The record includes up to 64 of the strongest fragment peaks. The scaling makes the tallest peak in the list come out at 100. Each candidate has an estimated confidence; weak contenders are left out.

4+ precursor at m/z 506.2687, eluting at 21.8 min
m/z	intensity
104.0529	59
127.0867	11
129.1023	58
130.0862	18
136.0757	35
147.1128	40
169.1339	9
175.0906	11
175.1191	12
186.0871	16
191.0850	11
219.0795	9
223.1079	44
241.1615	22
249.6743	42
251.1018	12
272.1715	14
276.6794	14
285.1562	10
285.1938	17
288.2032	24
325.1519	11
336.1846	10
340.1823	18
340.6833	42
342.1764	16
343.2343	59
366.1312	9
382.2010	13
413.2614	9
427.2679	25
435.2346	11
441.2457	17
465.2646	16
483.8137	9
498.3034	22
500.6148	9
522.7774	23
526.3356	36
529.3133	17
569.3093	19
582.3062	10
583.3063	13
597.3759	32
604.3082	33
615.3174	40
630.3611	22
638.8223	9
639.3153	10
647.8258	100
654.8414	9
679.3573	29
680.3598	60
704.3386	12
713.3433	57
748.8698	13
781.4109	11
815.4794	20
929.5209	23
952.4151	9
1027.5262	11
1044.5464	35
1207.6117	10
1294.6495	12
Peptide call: IKGQVAMSYDNGKTWPVK (99%)
Calculated mass: 2021.0404 Da
Error: +2.6 ppm
Share of listed intensity explained: 61%
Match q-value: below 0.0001
Source protein: exo-alpha-sialidase (Amuc_0625, B2UPI5)
Neutral mass: 2021.046 Da
Residues the ladder does not order: I1-Q4, G12-K13, P16-V17
Ions assigned:
104.0529	59	Imm-M
127.0867	11	?
129.1023	58	y1-H2O
130.0862	18	y1-NH3
136.0757	35	Imm-Y
147.1128	40	y1
169.1339	9	?
175.0906	11	?
175.1191	12	?
186.0871	16	int GQ
191.0850	11	int MS-CO
219.0795	9	int MS
223.1079	44	int SY-CO
241.1615	22	?
249.6743	42	?
251.1018	12	int SY
272.1715	14	?
276.6794	14	?
285.1562	10	int GQV
285.1938	17	?
288.2032	24	?
325.1519	11	?
336.1846	10	?
340.1823	18	?
340.6833	42	?
342.1764	16	?
343.2343	59	y3
366.1312	9	int SYD
382.2010	13	?
413.2614	9	?
427.2679	25	b4
435.2346	11	?
441.2457	17	?
465.2646	16	y8²⁺
483.8137	9	?
498.3034	22	?
500.6148	9	?
522.7774	23	y9²⁺
526.3356	36	b5
529.3133	17	y4
569.3093	19	?
582.3062	10	?
583.3063	13	?
597.3759	32	b6
604.3082	33	y10²⁺
615.3174	40	?
630.3611	22	y5
638.8223	9	y11-H2O²⁺
639.3153	10	y11-NH3²⁺
647.8258	100	y11²⁺
654.8414	9	?
679.3573	29	?
680.3598	60	?
704.3386	12	y12-H2O²⁺
713.3433	57	y12²⁺
748.8698	13	y13²⁺
781.4109	11	?
815.4794	20	y7
929.5209	23	y8
952.4151	9	?
1027.5262	11	y9-NH3
1044.5464	35	y9
1207.6117	10	y10
1294.6495	12	y11

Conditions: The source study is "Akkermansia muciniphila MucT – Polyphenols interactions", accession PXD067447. The material is from Akkermansia muciniphila ATCC BAA-835. Recorded for this sample: strain: MucT (ATCC BAA-835); material: cells; medium: basal medium; treatment: vehicle control; time: 21 h. Enzyme used for proteolysis: trypsin. Instrument used: Orbitrap Exploris 480. Fragmentation used: HCD.